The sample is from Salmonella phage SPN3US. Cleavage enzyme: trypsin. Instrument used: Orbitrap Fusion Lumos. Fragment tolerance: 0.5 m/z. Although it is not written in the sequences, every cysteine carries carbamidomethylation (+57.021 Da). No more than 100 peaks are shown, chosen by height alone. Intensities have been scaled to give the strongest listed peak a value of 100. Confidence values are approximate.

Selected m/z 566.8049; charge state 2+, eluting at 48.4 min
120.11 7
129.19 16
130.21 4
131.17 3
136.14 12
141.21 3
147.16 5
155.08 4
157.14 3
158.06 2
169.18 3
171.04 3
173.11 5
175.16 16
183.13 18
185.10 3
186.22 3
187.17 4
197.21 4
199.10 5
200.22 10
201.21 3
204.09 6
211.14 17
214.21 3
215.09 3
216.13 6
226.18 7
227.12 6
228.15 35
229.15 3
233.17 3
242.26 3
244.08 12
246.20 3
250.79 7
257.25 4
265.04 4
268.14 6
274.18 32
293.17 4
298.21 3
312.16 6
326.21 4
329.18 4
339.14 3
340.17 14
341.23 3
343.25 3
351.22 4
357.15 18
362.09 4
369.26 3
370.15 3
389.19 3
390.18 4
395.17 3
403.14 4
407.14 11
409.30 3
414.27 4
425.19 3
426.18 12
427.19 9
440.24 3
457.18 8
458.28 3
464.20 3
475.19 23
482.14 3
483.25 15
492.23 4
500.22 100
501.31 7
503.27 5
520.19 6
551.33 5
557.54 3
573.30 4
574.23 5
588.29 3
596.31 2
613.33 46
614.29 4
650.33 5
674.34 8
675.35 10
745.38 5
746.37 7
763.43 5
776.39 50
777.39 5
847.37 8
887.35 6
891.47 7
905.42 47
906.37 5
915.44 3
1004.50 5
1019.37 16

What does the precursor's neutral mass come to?
1131.595 Da, from (m/z − 1.00728) × 2.

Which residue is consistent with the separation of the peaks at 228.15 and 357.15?
For a gap of 129.00, the match is glutamate (E), with residue mass 129.04.

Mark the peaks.
136.14 Y immonium
175.16 y1
200.22 a2
211.14 b2-NH3
228.15 b2
274.18 y2
329.18 a3
339.14 b3-H2O
340.17 b3-NH3
357.15 b3
403.14 y3
483.25 y4-NH3
500.22 y4
501.31 y4+i
503.27 b4-NH3
520.19 b4
596.31 y5-NH3
613.33 y5
614.29 y5+i
776.39 y6
777.39 y6+i
905.42 y7
906.37 y7+i
1019.37 y8

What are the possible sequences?
LNEYLPEVR
Match confidence: confident